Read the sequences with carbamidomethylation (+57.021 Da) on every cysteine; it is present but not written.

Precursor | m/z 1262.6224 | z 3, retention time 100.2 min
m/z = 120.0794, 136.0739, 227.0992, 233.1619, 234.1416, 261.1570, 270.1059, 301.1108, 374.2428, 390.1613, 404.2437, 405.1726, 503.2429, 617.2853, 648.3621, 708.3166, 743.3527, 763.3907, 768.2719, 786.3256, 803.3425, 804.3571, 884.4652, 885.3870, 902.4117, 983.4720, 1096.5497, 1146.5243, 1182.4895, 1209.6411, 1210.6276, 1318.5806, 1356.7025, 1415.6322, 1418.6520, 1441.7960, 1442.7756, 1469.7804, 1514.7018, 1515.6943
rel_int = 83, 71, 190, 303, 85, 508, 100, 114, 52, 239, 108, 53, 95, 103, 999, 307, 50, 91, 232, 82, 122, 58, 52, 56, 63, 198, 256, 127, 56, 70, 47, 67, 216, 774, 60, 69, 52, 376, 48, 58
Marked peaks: 234.1416 y2 +SK | 404.2437 y4 +GL | 648.3621 y6 +PF | 763.3907 y7 +D | 983.4720 y9 +GY | 1146.5243 y10 +Y | 1318.5806 y12 +GD | 1415.6322 y13 +P | 708.3166 y13²⁺ | 1514.7018 y14 +V | 1515.6943 y27²⁺ | 261.1570 b2 +IF | 374.2428 b3 +L | 1356.7025 b12 | 1469.7804 b13 +I | 1209.6411 b11-H2O | 1210.6276 b11-NH3 | 233.1619 a2 | 1441.7960 a13 | 227.0992 internal PE | 270.1059 internal PDG | 301.1108 internal NGE | 390.1613 internal PEY | 503.2429 internal IPEY | 617.2853 internal PEYLN | 120.0794 immonium F | 136.0739 immonium Y
Candidates, best first:
1. IFLPDGLLDRSEIPEYLNGEVPGDYGYDPFGLSK [fairly confident]
Modifications: none
Elemental formula: C175H257N39O55
Calculated monoisotopic mass: 3784.8512 Da
Mass error: -1.5 ppm
Share of listed intensity explained: 82%
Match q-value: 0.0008
Precursor neutral mass: 3784.845 Da

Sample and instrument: The study identifies Nicotiana benthamiana proteins that bind RNA fragments or signal sequences involved in selective small-RNA accumulation. RNA baits were used to trap interacting proteins, which were then identified by LC-MS/MS. Sample details: organism: Nicotiana benthamiana. The peptides result from digestion with trypsin. Note that the data were acquired on Orbitrap Exploris 480 with HCD fragmentation.